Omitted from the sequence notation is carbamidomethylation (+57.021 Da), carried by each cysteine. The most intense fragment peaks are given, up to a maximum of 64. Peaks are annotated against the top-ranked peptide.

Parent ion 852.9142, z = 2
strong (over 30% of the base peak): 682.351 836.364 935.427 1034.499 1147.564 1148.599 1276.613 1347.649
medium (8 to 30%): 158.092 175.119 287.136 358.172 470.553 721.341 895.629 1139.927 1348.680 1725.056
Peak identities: 158.092 y_1-NH3+, 175.119 y_1+, 287.136 b_3+, 358.172 b_4+, 721.341 y_6+, 836.364 y_7+, 935.427 y_8+, 1034.499 y_9+, 1147.564 y_10+, 1276.613 y_11+, 1347.649 y_12+
Match: ASQAAELVVDCSAVER
Assignment confidence: 99%
PTMs: only the fixed ones
Formula: C69H117N21O27S
Mass error: -0.6 ppm
Intensity explained: 74%
Backbone bonds with an ion: 9 of 15
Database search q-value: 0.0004
Neutral mass: 1703.814 Da

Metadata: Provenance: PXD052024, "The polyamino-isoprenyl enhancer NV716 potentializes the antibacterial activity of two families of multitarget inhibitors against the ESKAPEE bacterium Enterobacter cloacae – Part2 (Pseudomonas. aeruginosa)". Organism: Pseudomonas aeruginosa BWHPSA046. Experimental condition: strain: PAO1; material: total cell lysate; extract: streptavidin enrichment of desthiobiotin-clicked proteins. For digestion, trypsin was used. Spectra from Q Exactive Plus. Note that fragments of known charge are reported as if singly charged.